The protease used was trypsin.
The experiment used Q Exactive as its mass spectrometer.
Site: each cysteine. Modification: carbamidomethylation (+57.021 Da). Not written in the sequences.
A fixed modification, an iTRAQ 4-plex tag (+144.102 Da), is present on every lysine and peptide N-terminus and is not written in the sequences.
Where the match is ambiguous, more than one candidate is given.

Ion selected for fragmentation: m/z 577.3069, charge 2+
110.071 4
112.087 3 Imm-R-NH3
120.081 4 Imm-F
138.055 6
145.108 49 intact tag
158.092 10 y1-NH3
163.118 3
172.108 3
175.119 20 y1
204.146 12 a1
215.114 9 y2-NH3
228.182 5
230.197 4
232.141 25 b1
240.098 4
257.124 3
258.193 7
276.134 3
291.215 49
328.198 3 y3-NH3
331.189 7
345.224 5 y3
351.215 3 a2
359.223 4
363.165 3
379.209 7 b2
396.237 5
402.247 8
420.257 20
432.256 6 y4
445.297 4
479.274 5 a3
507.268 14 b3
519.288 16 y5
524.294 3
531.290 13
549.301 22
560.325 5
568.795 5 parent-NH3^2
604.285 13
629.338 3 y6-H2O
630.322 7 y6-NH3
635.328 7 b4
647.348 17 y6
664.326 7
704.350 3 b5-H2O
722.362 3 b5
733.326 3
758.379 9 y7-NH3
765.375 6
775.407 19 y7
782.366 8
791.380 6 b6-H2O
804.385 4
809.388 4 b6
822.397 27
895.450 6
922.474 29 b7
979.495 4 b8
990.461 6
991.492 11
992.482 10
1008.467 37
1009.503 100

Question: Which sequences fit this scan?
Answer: SFQQSSLGR - secure

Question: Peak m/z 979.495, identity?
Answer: The ion b8 gives the peak at m/z 979.495; it corresponds to the first 8 residues (SFQQSSLG), charge 1+.

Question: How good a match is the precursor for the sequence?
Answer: Referenced to the computed m/z of 577.3077, the error is -1.4 ppm.

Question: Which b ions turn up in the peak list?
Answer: b1, b2, b3, b4, b5, b6, b7 and b8.

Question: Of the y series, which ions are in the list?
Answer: y1, y3, y4, y5, y6 and y7.